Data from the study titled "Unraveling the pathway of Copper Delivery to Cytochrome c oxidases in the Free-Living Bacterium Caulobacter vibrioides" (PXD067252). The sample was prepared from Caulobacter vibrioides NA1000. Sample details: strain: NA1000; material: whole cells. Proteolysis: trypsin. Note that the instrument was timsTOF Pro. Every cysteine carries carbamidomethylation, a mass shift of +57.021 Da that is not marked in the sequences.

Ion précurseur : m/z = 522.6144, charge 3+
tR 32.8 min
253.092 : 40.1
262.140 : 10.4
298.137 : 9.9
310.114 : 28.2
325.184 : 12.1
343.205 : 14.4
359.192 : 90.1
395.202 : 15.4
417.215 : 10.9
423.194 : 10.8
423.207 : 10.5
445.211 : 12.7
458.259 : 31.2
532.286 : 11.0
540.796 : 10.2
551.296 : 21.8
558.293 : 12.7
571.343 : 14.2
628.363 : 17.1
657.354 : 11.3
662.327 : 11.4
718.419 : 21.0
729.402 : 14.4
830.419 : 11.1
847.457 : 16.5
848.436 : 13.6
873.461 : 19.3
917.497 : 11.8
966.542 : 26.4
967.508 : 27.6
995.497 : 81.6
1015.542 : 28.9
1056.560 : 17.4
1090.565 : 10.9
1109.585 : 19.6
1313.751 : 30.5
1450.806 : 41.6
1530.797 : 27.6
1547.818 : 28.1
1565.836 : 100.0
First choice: DHGLKPAEFIVPDK, 99%
PTMs: none | Calculated monoisotopic mass: 1564.8249 Da | Error: -2.3 ppm | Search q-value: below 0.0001 | Source protein: Lon protease (lon, B8GX12) | Organism: Caulobacter vibrioides | Residues whose order the peaks leave open: P6-A7, D13-K14
Peaks accounted for: 253.092: b2; 262.140: y2; 298.137: int. PAE; 310.114: b3; 359.192: y3; 395.202: a4; 423.194: b4; 445.211: int. PAEF; 458.259: y4; 551.296: b5; 558.293: int. PAEFI; 571.343: y5; 718.419: y6; 830.419: b8-18; 847.457: y7; 848.436: b8; 995.497: b9; 1015.542: y9; 1090.565: b10-18; 1313.751: y12; 1450.806: y13; 1565.836: precursor